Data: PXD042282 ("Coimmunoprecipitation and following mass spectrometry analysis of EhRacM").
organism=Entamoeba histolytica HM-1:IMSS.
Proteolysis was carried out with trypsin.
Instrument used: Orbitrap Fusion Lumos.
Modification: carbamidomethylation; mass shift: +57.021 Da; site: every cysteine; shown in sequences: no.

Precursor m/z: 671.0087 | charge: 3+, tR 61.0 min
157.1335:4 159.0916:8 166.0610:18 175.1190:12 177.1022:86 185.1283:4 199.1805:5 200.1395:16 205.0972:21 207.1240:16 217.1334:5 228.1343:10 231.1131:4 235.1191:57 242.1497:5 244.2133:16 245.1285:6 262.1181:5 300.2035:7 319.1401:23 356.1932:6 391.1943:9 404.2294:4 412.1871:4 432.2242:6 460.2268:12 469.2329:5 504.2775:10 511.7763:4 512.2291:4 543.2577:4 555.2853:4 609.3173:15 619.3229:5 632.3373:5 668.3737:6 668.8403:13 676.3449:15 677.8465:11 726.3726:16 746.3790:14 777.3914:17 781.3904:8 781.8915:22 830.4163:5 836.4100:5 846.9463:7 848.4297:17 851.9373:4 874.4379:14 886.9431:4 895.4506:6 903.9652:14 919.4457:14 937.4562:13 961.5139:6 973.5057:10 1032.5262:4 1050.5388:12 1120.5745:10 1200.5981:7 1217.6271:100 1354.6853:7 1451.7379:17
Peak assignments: {"175.1190": "y1", "177.1022": "a2", "200.1395": "internal NL-28", "205.0972": "b2", "207.1240": "internal PH-28", "217.1334": "internal PF-28", "228.1343": "internal NL", "235.1191": "internal PH", "242.1497": "internal LQ", "245.1285": "internal PF", "262.1181": "internal FN", "319.1401": "b3", "356.1932": "internal NLQ", "391.1943": "y3", "404.2294": "a4", "432.2242": "b4", "460.2268": "internal QPHP", "504.2775": "y4", "543.2577": "b5-17", "609.3173": "y10^2", "632.3373": "y5", "668.8403": "y11-18^2", "677.8465": "y11^2", "726.3726": "y12^2", "746.3790": "y6", "781.3904": "y13-18^2", "781.8915": "y13-17^2", "846.9463": "y14^2", "874.4379": "y7", "895.4506": "y15-17^2", "903.9652": "y15^2", "973.5057": "y8", "1120.5745": "y9", "1200.5981": "y10-17", "1217.6271": "y10", "1354.6853": "y11", "1451.7379": "y12"}
Candidates:
1) GFNLQPHPFVQNQLSER, probability 99%
Modifications: none; Molecular formula: C90H135N27O26; Mass error: -1.4 ppm; Intensity explained: 74%; Bond coverage: 14 of 16; Residues whose order the peaks leave open: G1-F2, S15-E16